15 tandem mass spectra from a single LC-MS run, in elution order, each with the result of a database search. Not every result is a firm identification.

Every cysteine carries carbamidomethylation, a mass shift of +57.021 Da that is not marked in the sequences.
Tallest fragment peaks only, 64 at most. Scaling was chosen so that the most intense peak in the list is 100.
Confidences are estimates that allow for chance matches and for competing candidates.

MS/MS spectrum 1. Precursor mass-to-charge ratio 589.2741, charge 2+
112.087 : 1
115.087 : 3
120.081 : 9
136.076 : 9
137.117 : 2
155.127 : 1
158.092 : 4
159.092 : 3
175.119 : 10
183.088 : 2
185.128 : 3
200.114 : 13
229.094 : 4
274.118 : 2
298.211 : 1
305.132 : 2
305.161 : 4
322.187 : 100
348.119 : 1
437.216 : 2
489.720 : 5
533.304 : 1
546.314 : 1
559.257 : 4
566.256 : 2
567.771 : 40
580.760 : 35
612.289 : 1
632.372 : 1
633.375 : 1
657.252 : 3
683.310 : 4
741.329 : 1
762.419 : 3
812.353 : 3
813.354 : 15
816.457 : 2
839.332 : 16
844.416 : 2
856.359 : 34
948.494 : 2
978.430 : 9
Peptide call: [+43.0058]-RPWEEDFR (99%)
Modifications: carbamylation on the N-terminus
Mass error: +2.1 ppm
Measured neutral mass: 1176.534 Da
Labelled peaks:
112.087,imm. R-NH3
120.081,imm. F
158.092,y1-NH3
159.092,imm. W
175.119,y1
200.114,b1
305.161,y2-NH3
322.187,y2
437.216,y3
489.720,y7++
566.256,y4
580.760,prec-NH3++
612.289,b4
657.252,internal PWEED
741.329,b5
839.332,b6-NH3
856.359,b6
978.430,y7

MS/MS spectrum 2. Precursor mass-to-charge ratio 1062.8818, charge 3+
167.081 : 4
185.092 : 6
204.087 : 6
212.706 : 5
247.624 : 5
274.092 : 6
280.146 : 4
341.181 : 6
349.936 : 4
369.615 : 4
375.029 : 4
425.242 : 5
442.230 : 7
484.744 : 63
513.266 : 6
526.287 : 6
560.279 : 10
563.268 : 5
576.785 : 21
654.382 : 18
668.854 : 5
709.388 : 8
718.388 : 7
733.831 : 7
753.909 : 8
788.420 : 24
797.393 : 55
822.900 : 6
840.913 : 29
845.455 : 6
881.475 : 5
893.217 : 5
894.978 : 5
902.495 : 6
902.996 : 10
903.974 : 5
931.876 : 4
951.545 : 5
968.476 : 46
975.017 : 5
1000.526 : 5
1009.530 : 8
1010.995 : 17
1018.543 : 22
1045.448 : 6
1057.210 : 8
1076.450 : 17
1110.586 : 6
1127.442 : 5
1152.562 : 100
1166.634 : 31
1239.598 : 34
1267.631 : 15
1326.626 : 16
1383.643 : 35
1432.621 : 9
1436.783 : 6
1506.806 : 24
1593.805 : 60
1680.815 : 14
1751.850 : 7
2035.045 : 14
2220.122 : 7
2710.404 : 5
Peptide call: VPEVTKPSLSQPTAASPIGSSPSPPVN[+0.9840]GGNNAK (90%)
Modifications: deamidation on N27
Mass error: +1.0 ppm
Measured neutral mass: 3185.624 Da
Labelled peaks:
167.081,internal PS-H2O
185.092,internal PS
341.181,internal PTAA
425.242,b4
442.230,internal PIGSS
484.744,y10++
513.266,internal PSLSQ
526.287,b5
560.279,y6
576.785,y12++
654.382,b6
709.388,b14-H2O++
718.388,b14++
753.909,b15++
788.420,b16-H2O++
797.393,y17++
840.913,y18++
902.495,b18++
902.996,b18++ isotope
951.545,b9
968.476,y10
1009.530,b21-NH3++
1010.995,y22++
1057.210,prec-NH3+++
1152.562,y12
1166.634,b11
1239.598,y13
1326.626,y14
1383.643,y15
1506.806,b15
1593.805,y17
1680.815,y18
1751.850,y19
2035.045,b21

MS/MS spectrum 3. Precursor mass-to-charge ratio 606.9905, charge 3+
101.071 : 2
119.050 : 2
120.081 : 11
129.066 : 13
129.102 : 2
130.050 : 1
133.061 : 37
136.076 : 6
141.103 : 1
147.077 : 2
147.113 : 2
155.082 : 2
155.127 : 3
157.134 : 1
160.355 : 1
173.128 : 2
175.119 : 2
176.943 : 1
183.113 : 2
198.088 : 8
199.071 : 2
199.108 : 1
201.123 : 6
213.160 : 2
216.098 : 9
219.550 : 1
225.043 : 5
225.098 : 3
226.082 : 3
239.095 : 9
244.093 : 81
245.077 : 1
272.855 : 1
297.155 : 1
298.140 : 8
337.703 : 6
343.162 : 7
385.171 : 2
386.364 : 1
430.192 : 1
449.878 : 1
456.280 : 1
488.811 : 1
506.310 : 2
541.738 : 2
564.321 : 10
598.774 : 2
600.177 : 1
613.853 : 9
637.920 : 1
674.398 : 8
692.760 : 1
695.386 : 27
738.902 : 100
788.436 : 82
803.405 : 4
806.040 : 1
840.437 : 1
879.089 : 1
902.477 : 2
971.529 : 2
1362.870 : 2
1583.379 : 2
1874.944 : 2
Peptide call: N[+0.9840]QVSYVRPAEPAFLAR (60%) / NQ[+0.9840]VSYVRPAEPAFLAR (35%)
Measured neutral mass: 1817.950 Da
Labelled peaks (best match):
101.071,imm. Q
120.081,imm. F
136.076,imm. Y
175.119,y1
216.098,a2
226.082,b2-H2O
244.093,b2
298.140,internal PAE
337.703,y6++
343.162,b3
430.192,b4
506.310,y4
564.321,y10++
613.853,y11++
674.398,y6
695.386,y12++
738.902,y13++
788.436,y14++
971.529,y9

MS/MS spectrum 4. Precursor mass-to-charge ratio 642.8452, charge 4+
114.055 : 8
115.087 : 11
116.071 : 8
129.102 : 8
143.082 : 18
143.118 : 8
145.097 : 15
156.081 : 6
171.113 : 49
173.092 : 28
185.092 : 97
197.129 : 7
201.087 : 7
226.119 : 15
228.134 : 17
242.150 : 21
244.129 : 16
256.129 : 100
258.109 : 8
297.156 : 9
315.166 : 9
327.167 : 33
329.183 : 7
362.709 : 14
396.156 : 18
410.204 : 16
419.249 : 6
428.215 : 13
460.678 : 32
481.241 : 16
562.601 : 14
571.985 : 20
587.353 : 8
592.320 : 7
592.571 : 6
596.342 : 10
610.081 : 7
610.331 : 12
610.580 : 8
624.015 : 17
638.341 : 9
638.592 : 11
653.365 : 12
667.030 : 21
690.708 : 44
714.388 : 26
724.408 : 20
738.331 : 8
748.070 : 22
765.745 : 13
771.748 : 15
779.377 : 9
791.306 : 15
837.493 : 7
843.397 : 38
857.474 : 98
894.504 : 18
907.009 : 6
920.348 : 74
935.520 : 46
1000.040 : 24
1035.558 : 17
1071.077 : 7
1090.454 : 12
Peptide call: [+42.0106]-AAAATAAEGVPSRGPPGEVIHLNVGGK (99%)
Modifications: acetylation on the N-terminus
Mass error: +2.4 ppm
Measured neutral mass: 2567.352 Da
Labelled peaks:
114.055,b1
115.087,internal AA-CO
129.102,y1-H2O
143.082,internal AA
145.097,internal AT-CO
173.092,internal AT
185.092,b2
197.129,internal VP
201.087,internal AE
228.134,a3
244.129,y3-NH3
256.129,b3
258.109,internal AEG
315.166,internal AAAT
327.167,b4
362.709,y7++
410.204,b5-H2O
419.249,y8++
428.215,b5
481.241,b6-H2O
571.985,y17+++
587.353,y6
592.320,internal PSRGPP
624.015,y19+++
638.341,prec-H2O++++
638.592,prec-NH3++++
667.030,y20+++
690.708,y21+++
714.388,y22+++
724.408,y7
748.070,y23+++
771.748,y24+++
837.493,y8
857.474,y17++
907.009,y18++
935.520,y19++
1000.040,y20++
1035.558,y21++
1071.077,y22++

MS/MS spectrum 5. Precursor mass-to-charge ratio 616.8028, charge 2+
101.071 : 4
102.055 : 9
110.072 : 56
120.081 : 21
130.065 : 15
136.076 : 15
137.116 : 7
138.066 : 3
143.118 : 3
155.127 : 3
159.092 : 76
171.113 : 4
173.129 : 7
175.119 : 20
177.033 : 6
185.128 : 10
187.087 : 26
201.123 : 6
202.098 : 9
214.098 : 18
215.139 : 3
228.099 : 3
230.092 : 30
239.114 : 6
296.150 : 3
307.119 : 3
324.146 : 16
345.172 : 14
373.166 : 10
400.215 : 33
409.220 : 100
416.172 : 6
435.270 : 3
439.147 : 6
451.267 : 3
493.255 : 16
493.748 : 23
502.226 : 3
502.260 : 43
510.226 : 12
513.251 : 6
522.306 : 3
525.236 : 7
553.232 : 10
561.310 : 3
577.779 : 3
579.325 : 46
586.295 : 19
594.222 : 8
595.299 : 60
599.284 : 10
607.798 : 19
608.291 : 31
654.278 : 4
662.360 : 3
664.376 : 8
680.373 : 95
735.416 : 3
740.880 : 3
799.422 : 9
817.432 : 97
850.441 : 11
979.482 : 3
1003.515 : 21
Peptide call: [+43.0058]-WWHTGALYR (99%)
Modifications: carbamylation on the N-terminus
Mass error: +1.9 ppm
Measured neutral mass: 1231.591 Da
Labelled peaks:
110.072,imm. H
136.076,imm. Y
159.092,imm. W
175.119,y1
185.128,internal AL
202.098,a1
230.092,b1
239.114,internal HT
296.150,internal WH-CO
324.146,internal WH
400.215,y7-H2O++
409.220,y7++
416.172,b2
451.267,y3
493.255,y8-H2O++
493.748,y8-NH3++
502.260,y8++
522.306,y4
525.236,a3
553.232,b3
579.325,y5
607.798,prec-H2O++
608.291,prec-NH3++
654.278,b4
662.360,y6-H2O
680.373,y6
799.422,y7-H2O
817.432,y7
1003.515,y8

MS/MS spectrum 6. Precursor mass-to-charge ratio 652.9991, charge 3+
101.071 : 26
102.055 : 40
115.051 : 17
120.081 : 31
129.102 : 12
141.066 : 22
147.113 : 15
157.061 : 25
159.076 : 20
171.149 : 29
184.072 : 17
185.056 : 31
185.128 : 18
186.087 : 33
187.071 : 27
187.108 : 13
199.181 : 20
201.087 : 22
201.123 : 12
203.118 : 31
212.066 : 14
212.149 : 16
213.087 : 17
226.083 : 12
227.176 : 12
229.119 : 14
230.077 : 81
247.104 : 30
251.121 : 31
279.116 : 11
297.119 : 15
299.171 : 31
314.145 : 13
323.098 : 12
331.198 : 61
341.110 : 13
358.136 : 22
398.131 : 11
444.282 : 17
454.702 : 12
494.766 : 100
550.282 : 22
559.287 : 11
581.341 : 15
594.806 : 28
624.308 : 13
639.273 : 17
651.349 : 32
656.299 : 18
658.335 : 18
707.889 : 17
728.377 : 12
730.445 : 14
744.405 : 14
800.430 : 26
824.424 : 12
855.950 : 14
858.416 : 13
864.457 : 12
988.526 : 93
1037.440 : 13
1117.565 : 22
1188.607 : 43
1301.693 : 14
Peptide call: NN[+0.9840]QGQLIAEPFYHLPSK (80%) / N[+0.9840]NQGQLIAEPFYHLPSK (20%)
Measured neutral mass: 1955.975 Da
Labelled peaks (best match):
101.071,imm. Q
102.055,imm. E
120.081,imm. F
129.102,y1-H2O
147.113,y1
185.128,internal IA
186.087,internal QG
199.181,internal LI-CO
201.087,internal AE
212.066,b2-H2O
227.176,internal LI
230.077,b2
299.171,internal GQL
314.145,internal QGQ
331.198,y3
341.110,b3-NH3
358.136,b3
398.131,b4-NH3
444.282,y4
494.766,y8++
550.282,y9-H2O++
559.287,y9++
581.341,y5
594.806,y10++
639.273,b6-NH3
651.349,y11++
656.299,b6
658.335,internal PFYHL
707.889,y12++
744.405,y6
800.430,y14++
855.950,y15-NH3++
864.457,y15++
988.526,y8
1117.565,y9
1188.607,y10
1301.693,y11

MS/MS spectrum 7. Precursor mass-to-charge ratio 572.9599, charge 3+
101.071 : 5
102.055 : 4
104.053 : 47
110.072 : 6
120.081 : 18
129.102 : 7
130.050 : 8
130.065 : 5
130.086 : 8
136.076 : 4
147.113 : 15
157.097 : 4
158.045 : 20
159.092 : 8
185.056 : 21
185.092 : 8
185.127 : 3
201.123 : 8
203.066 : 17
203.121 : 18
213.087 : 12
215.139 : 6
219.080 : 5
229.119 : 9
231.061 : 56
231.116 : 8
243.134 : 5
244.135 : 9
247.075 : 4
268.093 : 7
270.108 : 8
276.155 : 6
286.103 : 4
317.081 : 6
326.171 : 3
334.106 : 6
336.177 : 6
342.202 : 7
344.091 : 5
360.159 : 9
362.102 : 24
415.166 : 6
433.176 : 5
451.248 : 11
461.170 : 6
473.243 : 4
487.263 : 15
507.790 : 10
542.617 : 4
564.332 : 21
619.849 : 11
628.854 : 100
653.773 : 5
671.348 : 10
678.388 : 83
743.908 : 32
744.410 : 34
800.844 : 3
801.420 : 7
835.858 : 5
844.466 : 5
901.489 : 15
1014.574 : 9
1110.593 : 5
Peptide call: N[+0.9840]DMVELLGPRPFAEK (99%)
Modifications: deamidation on N1
Mass error: +1.5 ppm
Measured neutral mass: 1715.858 Da
Labelled peaks:
102.055,imm. E
104.053,imm. M
120.081,imm. F
129.102,y1-H2O
130.086,y1-NH3
147.113,y1
201.123,internal VE-CO
203.066,a2
203.121,internal MV-CO
215.139,internal EL-CO
219.080,internal DM-CO
229.119,internal VE
231.061,b2
231.116,internal MV
243.134,internal EL
247.075,internal DM
276.155,y2
334.106,a3
342.202,internal VEL
344.091,b3-H2O
360.159,internal MVE
362.102,b3
433.176,a4
451.248,y8++
461.170,b4
473.243,internal MVEL
507.790,y9++
564.332,y10++
619.849,y11-H2O++
628.854,y11++
678.388,y12++
743.908,y13++
744.410,y13++ isotope
801.420,y14++
844.466,y7
901.489,y8
1014.574,y9

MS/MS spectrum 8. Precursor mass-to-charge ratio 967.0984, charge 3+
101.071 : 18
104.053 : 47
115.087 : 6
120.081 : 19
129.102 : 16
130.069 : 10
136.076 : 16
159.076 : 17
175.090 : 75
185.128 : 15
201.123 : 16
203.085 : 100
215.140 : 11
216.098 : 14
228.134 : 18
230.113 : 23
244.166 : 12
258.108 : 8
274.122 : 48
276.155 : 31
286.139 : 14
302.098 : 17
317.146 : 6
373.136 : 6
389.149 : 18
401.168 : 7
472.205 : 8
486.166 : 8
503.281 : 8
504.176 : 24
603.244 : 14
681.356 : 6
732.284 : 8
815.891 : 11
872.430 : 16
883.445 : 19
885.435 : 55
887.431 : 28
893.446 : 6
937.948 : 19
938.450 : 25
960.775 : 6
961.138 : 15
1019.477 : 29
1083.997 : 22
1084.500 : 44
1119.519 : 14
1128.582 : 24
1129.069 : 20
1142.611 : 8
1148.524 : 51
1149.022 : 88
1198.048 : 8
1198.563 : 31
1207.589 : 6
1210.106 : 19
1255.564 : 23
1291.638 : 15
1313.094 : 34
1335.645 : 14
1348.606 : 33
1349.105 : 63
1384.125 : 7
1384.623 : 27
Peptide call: MAADDVEEYMIERPEPEFQDLNEK with an M+1 precursor (90%)
Modifications: none
Measured neutral mass: 2898.273 Da (M+1 peak)
Labelled peaks:
101.071,imm. Q
104.053,imm. M
120.081,imm. F
129.102,y1-H2O
130.069,y2-NH3++
136.076,imm. Y
175.090,a2
203.085,b2
228.134,internal LN
258.108,internal AAD
274.122,b3
276.155,y2
302.098,internal ADD
373.136,internal AADD
389.149,b4
401.168,internal ADDV
472.205,internal DLNE
486.166,b5-H2O
503.281,y4
504.176,b5
603.244,b6
732.284,b7
815.891,y13++
872.430,y14++
893.446,y7
937.948,y15++
938.450,y15++ isotope
1019.477,y16++
1083.997,y17++
1084.500,y17++ isotope
1119.519,y9
1148.524,y18++
1149.022,y18++ isotope
1198.048,y19++
1255.564,y20++
1313.094,y21++
1348.606,y22++
1349.105,y22++ isotope
1384.125,y23++
1384.623,y23++ isotope

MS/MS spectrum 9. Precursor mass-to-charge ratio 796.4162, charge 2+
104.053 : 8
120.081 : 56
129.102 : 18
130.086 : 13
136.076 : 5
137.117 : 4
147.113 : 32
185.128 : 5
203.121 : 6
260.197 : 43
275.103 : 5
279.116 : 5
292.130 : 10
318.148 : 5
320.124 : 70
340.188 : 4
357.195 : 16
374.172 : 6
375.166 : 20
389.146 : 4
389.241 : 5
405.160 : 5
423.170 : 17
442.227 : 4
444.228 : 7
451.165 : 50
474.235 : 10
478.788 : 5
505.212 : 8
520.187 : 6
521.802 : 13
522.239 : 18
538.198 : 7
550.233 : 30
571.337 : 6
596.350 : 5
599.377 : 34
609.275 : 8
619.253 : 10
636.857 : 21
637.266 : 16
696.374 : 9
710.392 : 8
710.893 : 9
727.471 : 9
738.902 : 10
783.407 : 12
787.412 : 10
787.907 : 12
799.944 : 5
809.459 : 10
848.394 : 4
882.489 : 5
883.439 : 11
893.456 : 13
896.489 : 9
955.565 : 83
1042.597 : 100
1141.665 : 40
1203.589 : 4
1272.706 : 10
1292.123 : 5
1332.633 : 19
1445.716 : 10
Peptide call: N[+0.9840]GFMVSPMKPLEIK (99%)
Modifications: deamidation on N1
Mass error: +1.8 ppm
Measured neutral mass: 1590.818 Da
Labelled peaks:
104.053,imm. M
120.081,imm. F
129.102,y1-H2O
130.086,y1-NH3
147.113,y1
260.197,y2
279.116,internal FM
292.130,a3
318.148,internal MVS
320.124,b3
340.188,internal PLE
357.195,internal PMK
389.241,y3
423.170,a4
444.228,internal SPMK
451.165,b4
521.802,y9++
522.239,a5
550.233,b5
571.337,y10++
599.377,y5
609.275,a6
619.253,b6-H2O
636.857,y11++
637.266,b6
696.374,internal PMKPLE
710.392,y12++
710.893,y12++ isotope
727.471,y6
738.902,y13++
787.412,prec-H2O++
787.907,prec-NH3++
955.565,y8
1042.597,y9
1141.665,y10
1203.589,b11
1272.706,y11
1332.633,b12
1445.716,b13

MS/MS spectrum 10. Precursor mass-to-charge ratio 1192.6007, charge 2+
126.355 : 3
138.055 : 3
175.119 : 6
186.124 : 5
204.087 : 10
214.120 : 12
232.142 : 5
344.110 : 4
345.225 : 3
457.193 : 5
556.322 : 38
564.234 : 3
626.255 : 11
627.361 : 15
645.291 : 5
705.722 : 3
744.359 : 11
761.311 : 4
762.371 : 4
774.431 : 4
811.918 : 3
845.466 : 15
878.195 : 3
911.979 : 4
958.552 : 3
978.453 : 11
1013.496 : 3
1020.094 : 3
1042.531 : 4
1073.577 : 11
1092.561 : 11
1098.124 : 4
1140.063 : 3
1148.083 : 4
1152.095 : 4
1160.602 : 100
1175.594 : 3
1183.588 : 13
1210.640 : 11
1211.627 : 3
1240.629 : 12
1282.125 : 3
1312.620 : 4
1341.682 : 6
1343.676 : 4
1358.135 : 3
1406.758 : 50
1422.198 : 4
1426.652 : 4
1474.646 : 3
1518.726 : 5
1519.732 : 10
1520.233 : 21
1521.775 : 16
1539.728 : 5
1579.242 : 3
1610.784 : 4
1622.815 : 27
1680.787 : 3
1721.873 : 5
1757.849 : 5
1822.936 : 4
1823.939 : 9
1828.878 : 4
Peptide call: AETLM[+15.9949]TVTDPVHDIAFAPNLGR (99%)
Modifications: oxidation on M5
Mass error: +1.1 ppm
Measured neutral mass: 2383.187 Da
Labelled peaks:
175.119,y1
232.142,y2
345.225,y3
556.322,y5
627.361,y6
645.291,b6-H2O
744.359,b7-H2O
762.371,b7
774.431,y7
811.918,y15++
845.466,y8
911.979,y17++
958.552,y9
978.453,b9
1073.577,y10
1092.561,y20++
1148.083,y21-H2O++
1160.602,prec-CH4SO++
1183.588,prec-H2O++
1210.640,y11
1406.758,y13
1426.652,b13
1521.775,y14
1539.728,b14
1610.784,b15
1622.815,y15
1721.873,y16
1757.849,b16
1822.936,y17
1823.939,y17 isotope
1828.878,b17

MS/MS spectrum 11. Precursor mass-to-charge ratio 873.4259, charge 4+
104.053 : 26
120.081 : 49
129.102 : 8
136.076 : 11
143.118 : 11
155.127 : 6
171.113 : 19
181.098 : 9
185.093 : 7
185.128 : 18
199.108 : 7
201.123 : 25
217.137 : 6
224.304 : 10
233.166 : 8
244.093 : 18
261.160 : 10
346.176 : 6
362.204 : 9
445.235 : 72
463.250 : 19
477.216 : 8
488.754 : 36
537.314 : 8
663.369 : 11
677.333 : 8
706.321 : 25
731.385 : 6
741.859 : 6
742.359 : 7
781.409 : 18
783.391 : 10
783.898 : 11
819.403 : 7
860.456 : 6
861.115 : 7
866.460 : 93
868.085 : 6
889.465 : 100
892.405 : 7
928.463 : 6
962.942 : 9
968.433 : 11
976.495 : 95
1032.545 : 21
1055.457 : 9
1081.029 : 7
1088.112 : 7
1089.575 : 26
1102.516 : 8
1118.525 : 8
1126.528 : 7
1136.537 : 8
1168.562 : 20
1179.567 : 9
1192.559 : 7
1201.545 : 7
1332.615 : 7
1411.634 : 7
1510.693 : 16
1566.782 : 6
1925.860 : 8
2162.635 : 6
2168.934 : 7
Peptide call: GISEDSHLESLQDVGQSAAPTFMISPETVTGTGK with an M+1 precursor (85%)
Modifications: none
Measured neutral mass: 3489.674 Da (M+1 peak)
Labelled peaks:
104.053,imm. M
120.081,imm. F
129.102,y1-H2O
143.118,a2
171.113,b2
181.098,internal PT-H2O
185.093,internal SP
199.108,internal PT
201.123,internal IS
244.093,internal QD
346.176,internal PTF
362.204,y4
445.235,y9++
463.250,y5
477.216,internal PTFM
488.754,y10++
663.369,y7
677.333,internal PTFMIS
706.321,b13++
783.391,y15++
783.898,y15++ isotope
889.465,y9
962.942,b19++
968.433,b9
976.495,y10
1055.457,b10
1089.575,y11
1126.528,b22-H2O++
1168.562,b11
1411.634,b13
1510.693,b14

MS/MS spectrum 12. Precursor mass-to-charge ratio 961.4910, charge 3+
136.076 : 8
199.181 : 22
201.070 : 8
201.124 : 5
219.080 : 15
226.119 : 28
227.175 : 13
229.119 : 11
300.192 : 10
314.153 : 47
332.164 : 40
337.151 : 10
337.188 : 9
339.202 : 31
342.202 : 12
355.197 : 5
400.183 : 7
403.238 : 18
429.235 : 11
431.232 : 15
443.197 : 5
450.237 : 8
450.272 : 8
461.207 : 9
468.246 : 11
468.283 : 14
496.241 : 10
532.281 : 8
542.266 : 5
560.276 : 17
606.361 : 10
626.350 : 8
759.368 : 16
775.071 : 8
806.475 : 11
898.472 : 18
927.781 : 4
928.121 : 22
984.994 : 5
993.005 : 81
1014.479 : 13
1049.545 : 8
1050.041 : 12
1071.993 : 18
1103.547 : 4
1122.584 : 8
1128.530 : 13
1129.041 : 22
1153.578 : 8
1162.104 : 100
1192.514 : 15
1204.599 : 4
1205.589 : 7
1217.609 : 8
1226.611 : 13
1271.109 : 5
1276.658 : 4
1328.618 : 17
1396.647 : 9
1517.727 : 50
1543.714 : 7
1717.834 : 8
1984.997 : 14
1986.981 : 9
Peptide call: MSLVEPQIPGISIPTDTSNMDLNGPKK (90%)
Modifications: none
Mass error: -1.9 ppm
Measured neutral mass: 2881.451 Da
Labelled peaks:
201.070,b2-H2O
201.124,internal SL
219.080,b2
226.119,internal PQ
229.119,internal VE
300.192,internal SLV
314.153,b3-H2O
332.164,b3
339.202,internal PQI
342.202,internal LVE
355.197,internal PGIS
400.183,internal DLNG
403.238,a4
429.235,internal SLVE
431.232,b4
468.246,internal EPQI
468.283,internal PGISI
532.281,a5
542.266,b5-H2O
560.276,b5
606.361,internal PQIPGI
759.368,y14++
898.472,b8
993.005,y19++
1049.545,y20++
1050.041,y20++ isotope
1103.547,y10
1162.104,y22++
1204.599,y11
1217.609,y23-H2O++
1517.727,y14
1717.834,y16
1984.997,y19

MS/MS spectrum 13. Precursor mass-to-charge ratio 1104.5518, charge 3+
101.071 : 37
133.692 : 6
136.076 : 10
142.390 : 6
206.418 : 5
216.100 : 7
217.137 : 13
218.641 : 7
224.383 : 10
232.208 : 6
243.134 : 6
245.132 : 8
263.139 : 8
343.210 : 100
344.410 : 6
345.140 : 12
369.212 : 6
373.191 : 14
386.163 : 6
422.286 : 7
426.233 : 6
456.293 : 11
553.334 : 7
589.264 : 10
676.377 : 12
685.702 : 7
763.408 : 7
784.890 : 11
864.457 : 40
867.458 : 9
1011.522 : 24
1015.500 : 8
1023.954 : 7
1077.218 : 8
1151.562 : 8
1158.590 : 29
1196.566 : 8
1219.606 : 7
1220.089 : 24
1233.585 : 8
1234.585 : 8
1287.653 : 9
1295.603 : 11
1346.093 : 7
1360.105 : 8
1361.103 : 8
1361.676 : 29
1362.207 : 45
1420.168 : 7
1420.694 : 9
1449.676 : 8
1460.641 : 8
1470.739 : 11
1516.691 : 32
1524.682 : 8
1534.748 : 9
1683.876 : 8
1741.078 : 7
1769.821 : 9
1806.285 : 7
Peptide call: MLQTDPTARPTINELLNDEFFTSGYIPAR with an M+1 precursor (85%)
Modifications: none
Measured neutral mass: 3310.634 Da (M+1 peak)
Labelled peaks:
101.071,imm. Q
136.076,imm. Y
217.137,a2
243.134,internal EL
245.132,b2
343.210,y3
345.140,internal QTD
373.191,b3
426.233,internal PTIN
456.293,y4
589.264,b5
676.377,y6
763.408,y7
784.890,b14++
864.457,y8
1011.522,y9
1158.590,y10

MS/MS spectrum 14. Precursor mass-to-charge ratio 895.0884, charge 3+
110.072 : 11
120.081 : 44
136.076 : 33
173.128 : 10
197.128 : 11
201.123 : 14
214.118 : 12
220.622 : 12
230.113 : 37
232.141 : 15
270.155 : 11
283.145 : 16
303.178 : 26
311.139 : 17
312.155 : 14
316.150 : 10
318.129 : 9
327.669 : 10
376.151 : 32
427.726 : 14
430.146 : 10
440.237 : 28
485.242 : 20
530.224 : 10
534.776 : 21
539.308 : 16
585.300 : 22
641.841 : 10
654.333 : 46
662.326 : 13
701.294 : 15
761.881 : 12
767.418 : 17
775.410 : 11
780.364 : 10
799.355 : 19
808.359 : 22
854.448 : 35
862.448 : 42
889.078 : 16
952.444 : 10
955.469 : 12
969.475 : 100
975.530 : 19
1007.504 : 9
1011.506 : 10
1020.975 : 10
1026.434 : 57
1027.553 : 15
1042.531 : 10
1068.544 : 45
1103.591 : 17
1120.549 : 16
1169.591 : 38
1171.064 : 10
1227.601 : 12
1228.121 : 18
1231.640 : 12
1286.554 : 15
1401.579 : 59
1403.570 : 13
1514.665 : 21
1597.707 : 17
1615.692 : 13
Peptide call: [-17.0265]-QVFDGLHMDPYDLTVDSLDVHAGR (99%)
Modifications: cyclisation to pyroglutamate on the N-terminus
Mass error: +1.8 ppm
Measured neutral mass: 2682.243 Da
Labelled peaks:
110.072,imm. H
120.081,imm. F
136.076,imm. Y
173.128,internal TV-CO
201.123,internal TV
220.622,y4++
232.141,y2
270.155,y5++
303.178,y3
316.150,internal TVD
327.669,y6++
376.151,internal DPY
427.726,y8++
440.237,y4
485.242,y9++
530.224,b5
534.776,y10++
539.308,y5
585.300,y11++
641.841,y12++
654.333,y6
701.294,b12++
767.418,y7
780.364,b7
799.355,b14-H2O++
808.359,b14++
854.448,y8
889.078,prec-H2O+++
952.444,y17++
969.475,y9
1020.975,y18++
1026.434,b9
1068.544,y10
1169.591,y11
1286.554,b11
1401.579,b12
1514.665,b13
1597.707,b14-H2O

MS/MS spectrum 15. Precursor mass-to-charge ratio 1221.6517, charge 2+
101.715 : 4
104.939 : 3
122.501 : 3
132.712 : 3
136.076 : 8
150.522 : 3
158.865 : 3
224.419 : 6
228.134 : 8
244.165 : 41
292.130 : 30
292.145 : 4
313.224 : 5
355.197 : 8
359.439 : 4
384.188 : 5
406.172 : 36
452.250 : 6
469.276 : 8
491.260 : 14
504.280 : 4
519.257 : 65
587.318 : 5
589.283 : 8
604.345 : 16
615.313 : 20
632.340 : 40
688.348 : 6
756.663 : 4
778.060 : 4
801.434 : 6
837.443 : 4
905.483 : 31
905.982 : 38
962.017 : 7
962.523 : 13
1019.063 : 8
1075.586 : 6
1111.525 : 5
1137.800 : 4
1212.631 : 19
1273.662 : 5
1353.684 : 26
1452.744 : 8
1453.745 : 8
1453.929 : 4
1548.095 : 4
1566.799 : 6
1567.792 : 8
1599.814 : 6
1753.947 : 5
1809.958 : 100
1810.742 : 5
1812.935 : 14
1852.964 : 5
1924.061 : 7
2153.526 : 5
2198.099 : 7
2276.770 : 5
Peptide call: YQNLLPLFVGHNMLLVSEEPK with an M+1 precursor (90%)
Modifications: none
Measured neutral mass: 2441.289 Da (M+1 peak)
Labelled peaks:
136.076,imm. Y
228.134,internal NL
244.165,y2
292.130,b2
355.197,y3-H2O
406.172,b3
469.276,internal QNLL
491.260,a4
519.257,b4
589.283,y5
604.345,a5
615.313,b5-NH3
632.340,b5
688.348,y6
801.434,y7
905.483,y16++
905.982,y16++ isotope
962.017,y17++
962.523,y17++ isotope
1075.586,y19++
1212.631,prec-NH3++
1353.684,y12
1452.744,y13
1453.745,y13 isotope
1599.814,y14
1753.947,b15
1809.958,y16

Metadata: The sample material stems from Homo sapiens. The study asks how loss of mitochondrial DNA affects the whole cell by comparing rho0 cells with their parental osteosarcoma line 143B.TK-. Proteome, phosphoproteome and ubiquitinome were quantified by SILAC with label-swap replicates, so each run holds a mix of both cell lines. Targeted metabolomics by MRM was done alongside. Digestion of the proteins employed trypsin. Note that fragmentation was by HCD.